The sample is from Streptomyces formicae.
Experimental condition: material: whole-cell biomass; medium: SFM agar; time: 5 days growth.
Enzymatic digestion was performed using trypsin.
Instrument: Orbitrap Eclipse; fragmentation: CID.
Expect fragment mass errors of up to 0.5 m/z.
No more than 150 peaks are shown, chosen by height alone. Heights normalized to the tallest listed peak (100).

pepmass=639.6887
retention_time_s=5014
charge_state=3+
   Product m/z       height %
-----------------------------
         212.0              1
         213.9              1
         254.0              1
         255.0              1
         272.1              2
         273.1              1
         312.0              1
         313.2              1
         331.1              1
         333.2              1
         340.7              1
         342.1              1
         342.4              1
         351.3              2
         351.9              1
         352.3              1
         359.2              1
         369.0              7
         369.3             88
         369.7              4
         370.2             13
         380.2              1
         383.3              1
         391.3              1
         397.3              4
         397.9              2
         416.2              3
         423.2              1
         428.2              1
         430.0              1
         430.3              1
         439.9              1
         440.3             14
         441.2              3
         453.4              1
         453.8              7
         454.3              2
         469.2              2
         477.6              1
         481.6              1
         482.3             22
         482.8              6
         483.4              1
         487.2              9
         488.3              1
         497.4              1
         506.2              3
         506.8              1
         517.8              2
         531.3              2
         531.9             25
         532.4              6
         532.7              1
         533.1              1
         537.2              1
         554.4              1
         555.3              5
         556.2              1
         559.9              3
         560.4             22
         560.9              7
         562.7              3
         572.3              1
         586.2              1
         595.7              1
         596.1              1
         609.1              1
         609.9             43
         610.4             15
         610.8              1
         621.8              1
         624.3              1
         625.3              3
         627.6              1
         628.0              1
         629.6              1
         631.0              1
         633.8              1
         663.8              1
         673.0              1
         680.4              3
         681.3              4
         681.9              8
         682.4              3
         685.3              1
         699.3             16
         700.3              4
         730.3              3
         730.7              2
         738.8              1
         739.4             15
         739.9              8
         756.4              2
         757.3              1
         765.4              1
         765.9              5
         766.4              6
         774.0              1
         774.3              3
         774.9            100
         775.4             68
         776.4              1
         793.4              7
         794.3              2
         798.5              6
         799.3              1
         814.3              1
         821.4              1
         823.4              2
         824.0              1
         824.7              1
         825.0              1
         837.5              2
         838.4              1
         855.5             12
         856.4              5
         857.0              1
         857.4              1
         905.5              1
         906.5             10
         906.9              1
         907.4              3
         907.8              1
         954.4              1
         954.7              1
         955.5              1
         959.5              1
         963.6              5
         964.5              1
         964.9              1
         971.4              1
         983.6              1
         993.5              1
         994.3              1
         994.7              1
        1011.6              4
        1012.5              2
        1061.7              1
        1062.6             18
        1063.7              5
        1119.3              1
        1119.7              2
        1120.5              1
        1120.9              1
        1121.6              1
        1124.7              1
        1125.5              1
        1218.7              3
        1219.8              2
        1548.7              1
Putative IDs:
* (+304.21)-GGFGGILGVGVGSDAPPR	0.99
Explained intensity: 65%
Source protein: Probable cytosol aminopeptidase (pepA, A0A291Q6F0)
Location: 240-257
Observed mass: 1916.044 Da
Fragment matches:
y3	369.3
y4	440.3
y5	555.3
y7	699.3
y8	798.5
y9	855.5
y11	1011.6
y11(2+)	506.2
y12(2+)	562.7
b5	680.4
b6	793.4
b7	906.5
b8	963.6
b8(2+)	482.3
b9	1062.6
b9(2+)	531.9
b10	1119.7
b10(2+)	560.4
b11	1218.7
b11(2+)	609.9
b13(2+)	681.9
b14(2+)	739.4
b15(2+)	774.9
y3-H2O	351.3
y6-NH3	625.3
y7-H2O	681.3
y9-H2O	837.5
y4+i	441.2
y5+i	556.2
y7+i	700.3
b6+i	794.3
y9-H2O+i	838.4
y9+i	856.4
b8+i	964.5
y11+i	1012.5
b9+i	1063.7
b10+i	1120.5
b11+i	1219.8